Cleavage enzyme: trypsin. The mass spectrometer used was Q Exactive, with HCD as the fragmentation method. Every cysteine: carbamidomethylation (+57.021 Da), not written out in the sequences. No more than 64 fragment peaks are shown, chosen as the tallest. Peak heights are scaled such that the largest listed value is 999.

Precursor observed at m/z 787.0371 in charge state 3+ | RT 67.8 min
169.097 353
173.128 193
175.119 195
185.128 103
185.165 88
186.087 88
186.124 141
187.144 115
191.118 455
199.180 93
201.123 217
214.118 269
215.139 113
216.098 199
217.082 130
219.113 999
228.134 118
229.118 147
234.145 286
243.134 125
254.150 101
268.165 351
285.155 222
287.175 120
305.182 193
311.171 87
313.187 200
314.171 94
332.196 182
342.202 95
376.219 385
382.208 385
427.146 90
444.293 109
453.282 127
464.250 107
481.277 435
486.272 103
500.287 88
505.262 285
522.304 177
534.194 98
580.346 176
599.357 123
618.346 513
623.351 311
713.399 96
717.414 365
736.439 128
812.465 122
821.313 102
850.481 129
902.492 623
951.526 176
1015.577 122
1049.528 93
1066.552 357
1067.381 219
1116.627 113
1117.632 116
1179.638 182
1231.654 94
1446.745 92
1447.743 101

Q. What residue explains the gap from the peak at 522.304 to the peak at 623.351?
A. Gap of 101.047 observed, consistent with residue mass 101.048 for threonine (T).

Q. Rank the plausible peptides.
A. M(+15.99)KDDEWMDILDTNLTSIFR (0.90); alternatively MKDDEWM(+15.99)DILDTNLTSIFR (0.10)
Too few site-determining ions to place the modification firmly.

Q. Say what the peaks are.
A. 1066.552 y(9) | 623.351 y(5) | 1067.381 b(8) | 175.119 y(1) | 1179.638 y(10) | 522.304 y(4) | 951.526 y(8) | 850.481 y(7) | 736.439 y(6) | 821.313 b(6) | 534.194 b(8)(2+) | 1049.528 y(9)-NH3
Probably co-isolated: FALPAVNVVNTDTINAVLEAASK, 3+, precursor 786.43. Ions: 219.113 b(2) | 234.145 y(2) | 305.182 y(3) | 332.196 b(3) | 376.219 y(4) | 500.287 b(5) | 505.262 y(5) | 599.357 b(6) | 618.346 y(6) | 713.399 b(7) | 717.414 y(7) | 812.465 b(8) | 902.492 y(9) | 1015.577 y(10) | 1116.627 y(11) | 1231.654 y(12) | 1446.745 y(14)